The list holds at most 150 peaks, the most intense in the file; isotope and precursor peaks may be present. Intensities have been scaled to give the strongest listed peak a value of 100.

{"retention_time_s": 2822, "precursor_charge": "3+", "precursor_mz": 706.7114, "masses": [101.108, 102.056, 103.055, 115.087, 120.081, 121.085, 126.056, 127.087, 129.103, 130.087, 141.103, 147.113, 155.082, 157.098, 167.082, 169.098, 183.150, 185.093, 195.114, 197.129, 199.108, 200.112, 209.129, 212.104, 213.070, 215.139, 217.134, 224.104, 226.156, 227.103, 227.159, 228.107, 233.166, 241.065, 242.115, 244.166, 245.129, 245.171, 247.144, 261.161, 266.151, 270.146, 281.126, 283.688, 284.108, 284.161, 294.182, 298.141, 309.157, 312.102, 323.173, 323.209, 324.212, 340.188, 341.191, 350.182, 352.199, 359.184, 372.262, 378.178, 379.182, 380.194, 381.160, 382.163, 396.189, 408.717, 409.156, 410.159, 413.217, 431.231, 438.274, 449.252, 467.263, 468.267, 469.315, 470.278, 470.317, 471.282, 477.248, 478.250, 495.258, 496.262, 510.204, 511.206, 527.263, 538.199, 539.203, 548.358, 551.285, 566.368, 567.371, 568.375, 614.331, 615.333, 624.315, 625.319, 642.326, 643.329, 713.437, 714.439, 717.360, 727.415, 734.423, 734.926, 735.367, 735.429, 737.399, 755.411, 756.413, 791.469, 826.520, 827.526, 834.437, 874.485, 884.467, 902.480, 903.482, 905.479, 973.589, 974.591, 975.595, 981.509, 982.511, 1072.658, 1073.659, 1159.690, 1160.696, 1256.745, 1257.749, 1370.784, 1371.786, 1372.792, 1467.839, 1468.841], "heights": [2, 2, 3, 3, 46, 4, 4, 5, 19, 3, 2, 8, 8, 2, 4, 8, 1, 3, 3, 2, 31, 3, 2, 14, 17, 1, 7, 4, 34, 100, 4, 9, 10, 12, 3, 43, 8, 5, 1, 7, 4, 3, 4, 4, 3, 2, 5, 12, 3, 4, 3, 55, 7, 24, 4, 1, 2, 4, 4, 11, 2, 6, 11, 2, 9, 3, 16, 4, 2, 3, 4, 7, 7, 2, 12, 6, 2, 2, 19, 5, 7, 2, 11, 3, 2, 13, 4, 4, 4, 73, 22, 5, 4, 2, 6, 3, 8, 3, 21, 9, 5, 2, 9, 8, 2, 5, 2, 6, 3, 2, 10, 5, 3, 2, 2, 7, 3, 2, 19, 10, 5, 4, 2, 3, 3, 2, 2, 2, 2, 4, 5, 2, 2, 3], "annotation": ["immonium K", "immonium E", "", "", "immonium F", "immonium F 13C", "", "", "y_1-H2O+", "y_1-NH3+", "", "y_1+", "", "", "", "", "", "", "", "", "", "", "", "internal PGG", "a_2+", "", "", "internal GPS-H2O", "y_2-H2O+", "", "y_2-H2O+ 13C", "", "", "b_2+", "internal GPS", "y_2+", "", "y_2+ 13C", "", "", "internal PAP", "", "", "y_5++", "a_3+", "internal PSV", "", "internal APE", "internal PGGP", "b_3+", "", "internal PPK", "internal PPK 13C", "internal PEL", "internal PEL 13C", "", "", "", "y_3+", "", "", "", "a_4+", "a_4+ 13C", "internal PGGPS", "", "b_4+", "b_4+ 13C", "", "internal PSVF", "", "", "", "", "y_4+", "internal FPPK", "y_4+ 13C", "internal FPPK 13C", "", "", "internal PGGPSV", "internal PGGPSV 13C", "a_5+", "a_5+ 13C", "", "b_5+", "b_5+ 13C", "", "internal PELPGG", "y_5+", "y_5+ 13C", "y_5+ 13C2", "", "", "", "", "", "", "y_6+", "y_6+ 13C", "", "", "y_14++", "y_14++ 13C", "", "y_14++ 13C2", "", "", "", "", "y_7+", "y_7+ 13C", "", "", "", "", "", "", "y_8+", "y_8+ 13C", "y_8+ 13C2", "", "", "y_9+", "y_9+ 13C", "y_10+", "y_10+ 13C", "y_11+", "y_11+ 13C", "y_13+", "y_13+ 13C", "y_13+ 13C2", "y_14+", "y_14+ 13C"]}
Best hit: C(pyrocam)PAPELPGGPSVFIFPPKPK
Chance of being right: 75%
Close rivals: something else, probability 25%

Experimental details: Organism(s): Equus caballus. The sample: material: synovial fluid; extract: native (no depletion). The protein sample was treated with trypsin for digestion. Acquired on Q Exactive.